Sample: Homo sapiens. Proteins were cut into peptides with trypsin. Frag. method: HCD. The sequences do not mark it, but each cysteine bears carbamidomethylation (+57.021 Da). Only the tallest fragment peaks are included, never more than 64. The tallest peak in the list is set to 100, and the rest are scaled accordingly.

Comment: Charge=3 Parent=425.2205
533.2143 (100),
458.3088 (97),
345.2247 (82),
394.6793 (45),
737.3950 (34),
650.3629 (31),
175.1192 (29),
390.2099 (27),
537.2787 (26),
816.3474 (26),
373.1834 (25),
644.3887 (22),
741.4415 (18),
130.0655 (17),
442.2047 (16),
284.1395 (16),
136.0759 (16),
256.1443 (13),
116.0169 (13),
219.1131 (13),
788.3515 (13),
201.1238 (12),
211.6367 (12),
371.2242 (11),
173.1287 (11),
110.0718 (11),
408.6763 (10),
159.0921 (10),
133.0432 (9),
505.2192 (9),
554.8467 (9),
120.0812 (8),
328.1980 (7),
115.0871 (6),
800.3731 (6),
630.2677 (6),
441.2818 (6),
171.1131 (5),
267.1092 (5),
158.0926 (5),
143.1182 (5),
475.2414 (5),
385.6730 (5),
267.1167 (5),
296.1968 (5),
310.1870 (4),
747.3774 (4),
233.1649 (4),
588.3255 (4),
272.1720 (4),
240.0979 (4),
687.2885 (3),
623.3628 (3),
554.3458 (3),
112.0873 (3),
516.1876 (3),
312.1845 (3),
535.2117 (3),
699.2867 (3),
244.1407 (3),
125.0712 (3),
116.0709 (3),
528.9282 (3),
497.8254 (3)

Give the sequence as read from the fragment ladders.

Precursor m/z 425.2205 at 3+ works out to 1272.640 Da neutral mass.

We read the y series from the C-terminus, starting from water plus a proton (19.018):
y1 175.1192: +156.1014 = R
y3 345.2247: +170.1055 = maybe A + V, or G + L/I; order not shown
y4 458.3088: +113.0841 = L/I
y5 644.3887: +186.0799 = W
y6 741.4415: +97.0528 = P
MH+ exceeds the last y ion by 532.21, corresponding to unidentified residues

The b series is read from the N-terminus and starts from a proton (1.007):
b2 244.1407: +243.1334 = maybe D + K, or R + S; order not shown
b3 373.1834: +129.0427 = E
b4 533.2143: +160.0309 = C(+57.02)
b5 630.2677: +97.0534 = P
b6 816.3474: +186.0797 = W

These steps get as far as <gap 243.1334>ECPWL<gap 170.1055>R, leaving the gaps open. Leu and Ile weigh the same, so both are written L.

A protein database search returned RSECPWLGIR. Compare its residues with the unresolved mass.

Gap 243.1334 -> RS (243.133)
Gap 170.1055 -> GI (170.106)
The peptide's calculated mass is 1272.640 Da.

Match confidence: 99%
Fragment assignments:
b4: 533.2143
y4: 458.3088
y3: 345.2247
y1: 175.1192
b6: 816.3474
b3: 373.1834
y5: 644.3887
y6: 741.4415
internal PW: 284.1395
internal PW-CO: 256.1443
a6: 788.3515
y6++: 371.2242
b6++: 408.6763
imm(W): 159.0921
imm(C(cam)): 133.0432
a4: 505.2192
y3-NH3: 328.1980
b5: 630.2677
y4-NH3: 441.2818
internal LG: 171.1131
b4++: 267.1092
y1-NH3: 158.0926
internal LG-CO: 143.1182
imm(R-NH3): 112.0873
b4-NH3: 516.1876
b2: 244.1407